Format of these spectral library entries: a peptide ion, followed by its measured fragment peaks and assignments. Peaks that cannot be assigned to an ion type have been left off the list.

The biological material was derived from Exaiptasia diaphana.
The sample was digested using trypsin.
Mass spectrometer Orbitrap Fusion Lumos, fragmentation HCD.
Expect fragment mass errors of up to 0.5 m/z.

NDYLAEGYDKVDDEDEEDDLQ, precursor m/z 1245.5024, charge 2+
129.14 10 y1-H2O+
130.09 20 y1-NH3+
136.06 52 Y immonium
147.05 41 y1+
230.11 42 b2+
260.20 23 y2+
376.20 10 b3-NH3+
393.14 100 b3+
394.15 14 b3+ M+1
489.26 13 b4-NH3+
506.26 22 b4+
549.22 6 a5+
560.36 6 b5-NH3+
577.28 13 b5+
602.35 8 y5-NH3+
678.32 8 a6+
689.37 7 b6-NH3+
692.40 8 b12++
706.44 11 b6+
763.45 9 b7+
1268.68 17 b11+
1269.60 13 b11+ M+1
1383.68 9 b12+
Reliability: very strong, 99%